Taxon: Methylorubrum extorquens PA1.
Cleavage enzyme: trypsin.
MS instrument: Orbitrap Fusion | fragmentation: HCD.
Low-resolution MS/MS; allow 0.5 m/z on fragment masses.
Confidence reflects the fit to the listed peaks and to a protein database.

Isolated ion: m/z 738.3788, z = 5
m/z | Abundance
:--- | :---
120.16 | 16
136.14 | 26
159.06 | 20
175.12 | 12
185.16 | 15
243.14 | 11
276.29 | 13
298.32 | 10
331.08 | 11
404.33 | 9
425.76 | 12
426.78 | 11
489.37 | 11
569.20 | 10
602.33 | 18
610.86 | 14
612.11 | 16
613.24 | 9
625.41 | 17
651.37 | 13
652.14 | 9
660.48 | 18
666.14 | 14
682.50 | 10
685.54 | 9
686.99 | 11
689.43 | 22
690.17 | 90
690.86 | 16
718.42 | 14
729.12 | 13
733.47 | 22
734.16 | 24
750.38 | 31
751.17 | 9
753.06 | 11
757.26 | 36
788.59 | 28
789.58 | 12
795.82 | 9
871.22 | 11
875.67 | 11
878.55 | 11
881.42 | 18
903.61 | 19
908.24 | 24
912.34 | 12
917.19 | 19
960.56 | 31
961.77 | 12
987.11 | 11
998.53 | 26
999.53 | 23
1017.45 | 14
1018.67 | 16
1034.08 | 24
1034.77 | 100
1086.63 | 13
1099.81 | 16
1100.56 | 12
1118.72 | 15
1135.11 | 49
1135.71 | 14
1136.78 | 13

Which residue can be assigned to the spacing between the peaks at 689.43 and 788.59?
The gap equals 99.16 and corresponds to valine (V), which has a residue mass of 99.07.

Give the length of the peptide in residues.
It has 35 residues.

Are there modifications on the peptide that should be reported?
No, there is none to report.

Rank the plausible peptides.
* LGGTRHEVLPDRIETGTYAMAVAMTGGDVSLVNTR | secure

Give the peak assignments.
  136.14 Y immonium
  175.12 y1
  243.14 b5^2
  276.29 y2
  425.76 b8^2
  489.37 y4
  602.33 y5
  625.41 y12^2
  689.43 y6
  690.17 b19^3
  733.47 b7-H2O or b20^3
  757.26 b21^3
  788.59 y7
  789.58 y7+i
  903.61 y8
  908.24 b17-H2O^2
  917.19 b17^2
  960.56 y9
  998.53 b18^2 or y20-H2O^2
  1017.45 y10
  1034.08 b19^2
  1099.81 b20^2
  1100.56 y11-H2O or b32^3
  1118.72 y11
  1135.11 b21^2